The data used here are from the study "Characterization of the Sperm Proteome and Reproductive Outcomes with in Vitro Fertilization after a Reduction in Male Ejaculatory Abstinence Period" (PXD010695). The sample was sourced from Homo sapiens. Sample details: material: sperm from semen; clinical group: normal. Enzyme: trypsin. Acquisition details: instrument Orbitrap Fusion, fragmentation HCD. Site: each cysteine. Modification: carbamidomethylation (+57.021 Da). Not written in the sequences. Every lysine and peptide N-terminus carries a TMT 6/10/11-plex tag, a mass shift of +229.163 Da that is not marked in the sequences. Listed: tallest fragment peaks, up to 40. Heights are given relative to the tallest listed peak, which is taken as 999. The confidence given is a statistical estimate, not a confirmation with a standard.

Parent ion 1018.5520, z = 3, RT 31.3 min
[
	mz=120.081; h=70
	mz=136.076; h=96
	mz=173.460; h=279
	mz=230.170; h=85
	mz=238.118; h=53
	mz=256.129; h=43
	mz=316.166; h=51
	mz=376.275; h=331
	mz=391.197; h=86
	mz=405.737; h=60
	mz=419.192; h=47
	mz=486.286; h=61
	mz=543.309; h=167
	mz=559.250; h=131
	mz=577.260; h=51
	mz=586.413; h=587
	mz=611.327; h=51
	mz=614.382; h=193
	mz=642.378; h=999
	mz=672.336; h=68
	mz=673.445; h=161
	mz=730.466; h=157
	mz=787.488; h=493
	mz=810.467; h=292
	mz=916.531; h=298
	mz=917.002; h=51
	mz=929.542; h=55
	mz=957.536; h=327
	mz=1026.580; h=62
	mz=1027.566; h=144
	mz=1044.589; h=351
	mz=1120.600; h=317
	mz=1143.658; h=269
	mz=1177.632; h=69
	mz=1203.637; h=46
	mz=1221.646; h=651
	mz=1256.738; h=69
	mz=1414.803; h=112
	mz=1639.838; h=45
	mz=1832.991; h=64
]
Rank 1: AGGAGVPAFYTPTGYGTLVQEGGSPIK
Confidence: 0.99
Modified residues: only the fixed ones
Molecular formula: C134[13C]8H219N31[15N]2O41
Calculated monoisotopic mass: 3052.6275 Da
Error: +2.2 ppm
Backbone bonds with an ion: 17 of 26
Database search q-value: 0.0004
Organism: Homo sapiens
Neutral mass: 3052.634 Da
Residues the ladder does not order: A1-A4, P7-A8, P12-Y15, G16-T17, P25-I26
Peak identities: b6 at 642.378, b11 at 1221.646, y3 at 586.413, y6 at 787.488, y8 at 1044.589, y1 at 376.275, b9 at 957.536, b10 at 1120.600, y7 at 916.531, b8 at 810.467, y9 at 1143.658, a6 at 614.382, b5 at 543.309, y4 at 673.445, y5 at 730.466, y8-17 at 1027.566, y12 at 1414.803, imm. Y at 136.076, tag ion at 230.170, imm. F at 120.081, y10 at 1256.738, y16 at 1832.991, y8-18 at 1026.580, b4 at 486.286, a9 at 929.542, PTG-18 internal at 238.118, PTGYGT internal at 577.260, y16^2+ at 917.002, PAF internal at 316.166, PTGY internal at 419.192, b11-18 at 1203.637, b15 at 1639.838, PTG internal at 256.129